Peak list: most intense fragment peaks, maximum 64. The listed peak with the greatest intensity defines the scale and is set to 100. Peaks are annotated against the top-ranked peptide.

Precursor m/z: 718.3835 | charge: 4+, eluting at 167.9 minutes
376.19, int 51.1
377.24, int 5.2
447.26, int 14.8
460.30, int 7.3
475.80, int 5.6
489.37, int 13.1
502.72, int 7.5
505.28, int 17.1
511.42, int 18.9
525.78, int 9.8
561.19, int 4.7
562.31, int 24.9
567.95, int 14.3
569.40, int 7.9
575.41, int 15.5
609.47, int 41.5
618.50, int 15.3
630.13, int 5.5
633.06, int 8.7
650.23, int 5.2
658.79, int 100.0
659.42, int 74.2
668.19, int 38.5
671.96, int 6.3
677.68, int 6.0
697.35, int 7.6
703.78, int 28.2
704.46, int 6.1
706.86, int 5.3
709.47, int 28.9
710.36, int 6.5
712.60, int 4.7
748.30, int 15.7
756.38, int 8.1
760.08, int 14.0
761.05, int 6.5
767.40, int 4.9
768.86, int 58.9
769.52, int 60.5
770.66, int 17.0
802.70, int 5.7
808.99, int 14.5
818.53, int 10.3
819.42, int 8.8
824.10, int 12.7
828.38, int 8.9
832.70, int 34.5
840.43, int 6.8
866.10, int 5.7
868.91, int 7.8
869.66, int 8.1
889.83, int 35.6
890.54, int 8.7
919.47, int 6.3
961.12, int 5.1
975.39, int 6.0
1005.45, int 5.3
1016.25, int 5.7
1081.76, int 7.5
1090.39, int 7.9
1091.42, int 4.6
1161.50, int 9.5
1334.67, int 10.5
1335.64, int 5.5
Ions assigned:
- y1, 376.19
- y2, 447.26
- y3, 562.31
- y4, 709.47
- y5, 840.43
- y11²⁺, 768.86
- y12²⁺, 818.53
- y13²⁺, 868.91
- y15²⁺, 961.12
- b7²⁺, 511.42
- b8²⁺, 567.95
- b9²⁺, 618.50
- b10, 1334.67
- b10²⁺, 668.19
- b16²⁺, 1016.25
- b17²⁺, 1081.76
- y11-H2O²⁺, 760.08
- b10-H2O²⁺, 658.79
- b13-H2O²⁺, 828.38
- y1 isotope, 377.24
- y4 isotope, 710.36
- b10 isotope, 1335.64
Sequence: (tmt)-GSQQYR(cit)ALTVPELTQQMFDAK(tmt)
Confidence in the match: speculative, 35%
Next best: (tmt)-GSQQ(deam)YRALTVPELTQQMFDAK(tmt) - speculative, 30%; (tmt)-GSQ(deam)QYRALTVPELTQQMFDAK(tmt) - speculative, 25%

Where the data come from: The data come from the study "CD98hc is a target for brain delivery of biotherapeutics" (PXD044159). organism=Homo sapiens. Protease: trypsin. Fragment spectra were generated by CID and measured on Orbitrap Fusion. Fragments were measured at unit resolution, so match them within 0.5 m/z.